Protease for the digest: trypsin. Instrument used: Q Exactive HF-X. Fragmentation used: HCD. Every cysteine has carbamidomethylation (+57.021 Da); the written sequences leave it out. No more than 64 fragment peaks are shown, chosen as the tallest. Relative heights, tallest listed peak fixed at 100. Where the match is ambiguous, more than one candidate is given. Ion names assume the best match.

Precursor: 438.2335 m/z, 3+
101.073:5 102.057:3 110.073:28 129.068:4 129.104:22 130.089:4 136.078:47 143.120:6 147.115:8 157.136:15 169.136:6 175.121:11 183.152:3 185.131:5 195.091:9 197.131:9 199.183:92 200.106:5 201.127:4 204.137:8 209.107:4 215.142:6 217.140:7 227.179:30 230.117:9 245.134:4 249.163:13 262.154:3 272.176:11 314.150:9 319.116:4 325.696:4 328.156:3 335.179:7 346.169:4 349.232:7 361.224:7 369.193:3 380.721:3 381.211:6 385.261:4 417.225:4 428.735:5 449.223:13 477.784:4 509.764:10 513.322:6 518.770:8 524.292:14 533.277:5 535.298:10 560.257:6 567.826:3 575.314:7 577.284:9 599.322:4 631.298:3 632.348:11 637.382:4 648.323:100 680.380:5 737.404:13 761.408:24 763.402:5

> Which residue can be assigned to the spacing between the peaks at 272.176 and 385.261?
Difference 113.085, in line with leucine or isoleucine (L/I) (residue mass 113.084).

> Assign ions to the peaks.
{"immonium Q": 101.07, "immonium E": 102.06, "immonium H": 110.07, "immonium Y": 136.08, "y1": 175.12, "a2": 249.16, "y2": 272.18, "y5++": 325.70, "y6-NH3++": 381.21, "y3": 385.26, "y8-H2O++": 509.76, "y4": 513.32, "y8++": 518.77, "y9++": 575.31}

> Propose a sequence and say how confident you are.
YLEEQHQIPR, probability 0.99